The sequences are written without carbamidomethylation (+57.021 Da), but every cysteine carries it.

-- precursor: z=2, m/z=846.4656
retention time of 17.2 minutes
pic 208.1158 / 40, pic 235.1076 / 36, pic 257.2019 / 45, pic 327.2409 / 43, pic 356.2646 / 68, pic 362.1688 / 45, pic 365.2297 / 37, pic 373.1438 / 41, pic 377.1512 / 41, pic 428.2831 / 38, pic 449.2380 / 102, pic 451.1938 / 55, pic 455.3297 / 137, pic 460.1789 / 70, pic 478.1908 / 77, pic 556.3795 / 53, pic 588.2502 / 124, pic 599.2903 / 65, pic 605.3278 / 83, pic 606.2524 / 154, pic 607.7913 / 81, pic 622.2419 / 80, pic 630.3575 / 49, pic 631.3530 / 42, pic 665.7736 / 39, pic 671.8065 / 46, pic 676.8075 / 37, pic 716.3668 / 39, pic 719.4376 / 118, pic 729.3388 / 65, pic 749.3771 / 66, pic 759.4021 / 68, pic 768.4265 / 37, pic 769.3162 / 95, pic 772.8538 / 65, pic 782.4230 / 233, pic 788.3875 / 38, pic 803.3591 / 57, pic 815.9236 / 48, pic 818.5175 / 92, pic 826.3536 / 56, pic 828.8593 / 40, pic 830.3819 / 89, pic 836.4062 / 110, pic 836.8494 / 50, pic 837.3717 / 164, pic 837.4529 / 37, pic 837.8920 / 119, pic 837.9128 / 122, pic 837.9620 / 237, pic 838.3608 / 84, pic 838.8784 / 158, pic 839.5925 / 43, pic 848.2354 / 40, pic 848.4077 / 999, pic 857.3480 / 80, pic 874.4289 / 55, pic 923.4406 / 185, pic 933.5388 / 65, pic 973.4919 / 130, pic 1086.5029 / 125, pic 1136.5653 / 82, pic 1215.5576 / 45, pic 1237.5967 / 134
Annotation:
630.3575 → y6
759.4021 → y7
874.4289 → y8
973.4919 → y9
1136.5653 → y10
1237.5967 → y11
782.4230 → y14²⁺
257.2019 → b2
356.2646 → b3
455.3297 → b4
556.3795 → b5
719.4376 → b6
818.5175 → b7
933.5388 → b8
837.4529 → precursor-H2O²⁺
837.9620 → precursor-NH3²⁺
327.2409 → internal-KVV
428.2831 → internal-KVVT
Candidate: KKVVTYVDETVGPTR
Certainty: almost certain
Alternatives: none in contention
PTMs: none
Chemical formula: C75H126N20O24
Calculated monoisotopic mass: 1690.9254 Da
Explained intensity: 28%
Bond coverage: 9 of 14
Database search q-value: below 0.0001
Observed mass: 1690.917 Da
Probably co-isolated: SFDGAQYSSGSGVSSQK, 2+, precursor 846.37. Ions: b2 235.1076, y4 449.2380, b5 478.1908, y6 605.3278, b6 606.2524, y8 749.3771, b7 769.3162, y9 836.4062, y10 923.4406, y11 1086.5029

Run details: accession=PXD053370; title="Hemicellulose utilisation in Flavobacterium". Derived from Flavobacterium sp. F52. Experimental condition: strain: DSM2064 (UW101); material: whole cells; medium: minimal A medium with glucose. The digest was prepared with trypsin. MS used: Orbitrap Fusion.